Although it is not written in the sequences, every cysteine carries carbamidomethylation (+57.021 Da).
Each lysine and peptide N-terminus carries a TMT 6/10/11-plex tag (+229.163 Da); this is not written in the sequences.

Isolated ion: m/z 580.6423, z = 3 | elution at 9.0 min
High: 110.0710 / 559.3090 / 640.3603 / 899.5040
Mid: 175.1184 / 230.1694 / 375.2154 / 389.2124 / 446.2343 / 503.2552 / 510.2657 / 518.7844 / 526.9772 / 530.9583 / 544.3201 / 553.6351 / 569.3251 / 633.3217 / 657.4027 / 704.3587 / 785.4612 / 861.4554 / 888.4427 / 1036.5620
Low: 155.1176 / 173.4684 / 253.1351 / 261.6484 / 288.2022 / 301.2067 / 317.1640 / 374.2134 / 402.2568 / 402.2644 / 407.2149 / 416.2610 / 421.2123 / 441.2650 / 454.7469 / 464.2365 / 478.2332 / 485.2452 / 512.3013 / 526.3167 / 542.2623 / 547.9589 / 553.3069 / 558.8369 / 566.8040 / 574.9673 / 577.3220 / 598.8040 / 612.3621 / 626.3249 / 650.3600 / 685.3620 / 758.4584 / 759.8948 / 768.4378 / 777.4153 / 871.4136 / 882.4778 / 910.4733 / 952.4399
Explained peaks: {"y1 +R": 175.1184, "y2 +I": 288.2022, "y3 +Q": 416.2610, "y4 +Q": 544.3201, "y5 +L": 657.4027, "y6 +Q": 785.4612, "y7 +N": 899.5040, "y8 +H": 1036.5620, "y8^2": 518.7844, "b3 +M(+15.99)QQ": 633.3217, "b4 +A": 704.3587, "b5^2 +H": 421.2123, "b6^2 +N": 478.2332, "b7^2 +Q": 542.2623, "b8^2 +L": 598.8040, "y6-NH3": 768.4378, "y7-NH3": 882.4778, "b2-CH4SO": 441.2650, "b3-CH4SO": 569.3251, "b4-CH4SO": 640.3603, "b5-CH4SO": 777.4153, "prec-CH4SO^3": 559.3090, "prec-NH3^3": 574.9673, "Imm-H": 110.0710, "cleaved tag": 230.1694}
Putative peptide: M(+15.99)QQAHNQLQQIR (99%)
Error: -2.8 ppm | Share of listed intensity explained: 60% | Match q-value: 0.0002 | From protein: Mediator of RNA polymerase II transcription subunit 18 (MED18, G0RYQ4) | Protein's organism: Chaetomium thermophilum | Neutral mass: 1738.905 Da | Residues the ladder does not order: M1-Q3

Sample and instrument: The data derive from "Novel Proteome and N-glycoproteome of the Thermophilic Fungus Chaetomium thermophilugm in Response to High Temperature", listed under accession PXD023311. Sample origin: Thermochaetoides thermophila. Experimental condition: strain: CGMCC 3.17990; material: mycelium; medium: CCM medium; time: 3 days growth; temperature: 30, 50 and 55 °C mixed in one TMT set; fraction: 10. Enzymatic digestion was performed using trypsin. Mass spectrometer: Q Exactive Plus. Fragmentation method: HCD.